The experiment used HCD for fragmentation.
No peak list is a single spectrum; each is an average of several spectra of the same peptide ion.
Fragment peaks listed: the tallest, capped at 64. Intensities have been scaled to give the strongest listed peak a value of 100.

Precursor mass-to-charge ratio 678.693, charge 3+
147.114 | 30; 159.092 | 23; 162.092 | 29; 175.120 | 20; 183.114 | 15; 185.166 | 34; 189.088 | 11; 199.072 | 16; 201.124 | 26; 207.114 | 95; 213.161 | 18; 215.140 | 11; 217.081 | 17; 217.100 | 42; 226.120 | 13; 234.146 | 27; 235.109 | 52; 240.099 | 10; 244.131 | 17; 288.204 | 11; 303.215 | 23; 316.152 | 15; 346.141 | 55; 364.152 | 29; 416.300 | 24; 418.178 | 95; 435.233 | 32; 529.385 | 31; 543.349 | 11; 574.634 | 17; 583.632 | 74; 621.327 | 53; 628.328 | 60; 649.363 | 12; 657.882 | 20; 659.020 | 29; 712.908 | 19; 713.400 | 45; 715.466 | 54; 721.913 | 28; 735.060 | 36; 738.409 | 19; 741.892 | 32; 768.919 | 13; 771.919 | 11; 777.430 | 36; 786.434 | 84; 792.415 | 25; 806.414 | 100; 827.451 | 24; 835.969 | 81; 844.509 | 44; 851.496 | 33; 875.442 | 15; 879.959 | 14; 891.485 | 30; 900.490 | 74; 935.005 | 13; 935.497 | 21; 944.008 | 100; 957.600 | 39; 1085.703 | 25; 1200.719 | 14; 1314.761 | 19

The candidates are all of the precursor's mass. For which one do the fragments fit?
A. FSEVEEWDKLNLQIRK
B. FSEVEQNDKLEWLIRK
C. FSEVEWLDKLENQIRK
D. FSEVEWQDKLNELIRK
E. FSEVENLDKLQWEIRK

Option B.

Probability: 99%
Marked peaks:
147.114: y1
159.092: imm(W)
189.088: internal-SE-28
199.072: internal-SE-18
207.114: a2
217.081: internal-SE
217.100: b2-18
235.109: b2
244.131: internal-DK
303.215: y2
316.152: internal-SEV
346.141: b3-18
364.152: b3
416.300: y3
529.385: y4
543.349: y8^2+
657.882: y10^2+
712.908: y11-18^2+
713.400: y11-17^2+
715.466: y5
721.913: y11^2+
777.430: y12-18^2+
786.434: y12^2+
835.969: y13^2+
844.509: y6
891.485: y14-18^2+
900.490: y14^2+
935.005: y15-18^2+
935.497: y15-18^2+ iso1
944.008: y15^2+
957.600: y7
1200.719: y9
1314.761: y10